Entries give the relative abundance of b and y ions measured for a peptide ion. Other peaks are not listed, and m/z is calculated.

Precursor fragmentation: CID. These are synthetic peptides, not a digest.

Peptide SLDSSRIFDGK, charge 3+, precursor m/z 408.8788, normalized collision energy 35
201.123 8 b2
204.134 3 y2
403.182 1 b4
455.243 3 y8^2+
511.251 4 b9^2+
512.757 100 y9^2+
569.299 2 y10^2+

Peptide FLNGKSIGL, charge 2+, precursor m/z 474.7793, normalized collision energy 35
189.123 7 y2
261.160 34 b2
280.663 2 b5^2+
287.682 1 y6^2+
302.207 1 y3
344.703 3 y7^2+
375.203 8 b3
380.721 2 b7^2+
389.239 2 y4
401.245 5 y8^2+
409.232 14 b8^2+
432.224 1 b4
517.334 2 y5
560.319 2 b5
574.356 18 y6
647.351 2 b6
688.399 100 y7
760.435 12 b7
801.483 4 y8
817.457 7 b8

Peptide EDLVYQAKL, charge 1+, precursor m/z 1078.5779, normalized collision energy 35
331.234 6 y3
358.161 10 b3
457.229 16 b4
459.293 25 y4
620.293 14 b5
622.356 59 y5
721.424 12 y6
748.351 29 b6
819.388 76 b7
834.508 100 y7
947.483 23 b8
949.535 10 y8

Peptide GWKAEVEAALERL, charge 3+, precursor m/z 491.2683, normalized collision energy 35
244.108 4 b2
265.668 11 y4^2+
288.203 9 y2
301.187 13 y5^2+
336.706 27 y6^2+
372.203 6 b3
400.701 17 b7^2+
401.227 11 y7^2+
417.246 84 y3
436.219 33 b8^2+
443.240 3 b4
450.761 3 y8^2+
471.738 67 b9^2+
515.282 11 y9^2+
528.280 73 b10^2+
530.330 100 y4
550.801 2 y10^2+
572.283 6 b5
592.801 14 b11^2+
601.367 44 y5
614.848 17 y11^2+
671.351 71 b6
672.404 38 y6
800.394 15 b7
801.446 9 y7
871.431 9 b8
942.468 11 b9

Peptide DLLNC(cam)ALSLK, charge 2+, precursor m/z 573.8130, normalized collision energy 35
229.118 40 b2
260.197 8 y2
342.202 24 b3
347.229 59 y3
403.215 3 y7^2+
456.245 9 b4
460.313 91 y4
516.299 4 y9^2+
531.350 12 y5
616.276 6 b5
687.313 6 b6
691.381 33 y6
800.397 26 b7
805.424 100 y7
887.429 5 b8
918.508 53 y8
1000.513 5 b9

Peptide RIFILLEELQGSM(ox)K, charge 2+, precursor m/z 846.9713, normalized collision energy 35
530.345 25 b4
643.429 50 b5
679.344 25 y6
756.513 75 b6
808.387 50 y7
885.556 75 b7
937.430 25 y8
1014.598 100 b8
1127.682 75 b9
1255.741 100 b10
1312.762 25 b11
1399.794 50 b12

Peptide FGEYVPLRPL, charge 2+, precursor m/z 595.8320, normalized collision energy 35
205.097 14 b2
229.155 31 y2
298.200 14 y5^2+
334.140 57 b3
347.734 1 y6^2+
385.256 30 y3
429.266 1 y7^2+
481.758 8 b8^2+
493.787 14 y8^2+
497.203 89 b4
498.340 31 y4
522.298 49 y9^2+
530.285 14 b9^2+
693.324 5 b6
694.461 100 y6
806.408 16 b7
857.524 52 y7
962.509 57 b8
986.567 6 y8
1043.588 13 y9

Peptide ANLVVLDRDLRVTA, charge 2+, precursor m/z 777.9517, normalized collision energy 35
299.171 4 b3
398.240 4 b4
415.746 15 y7^2+
446.272 1 y4
497.308 3 b5
559.356 80 y5
579.336 1 y10^2+
610.392 1 b6
628.870 2 y11^2+
633.370 14 b11^2+
674.383 4 y6
682.904 3 b12^2+
685.412 2 y12^2+
725.419 4 b7
733.428 7 b13^2+
742.433 24 y13^2+
830.484 11 y7
881.520 2 b8
996.547 100 b9
1109.631 2 b10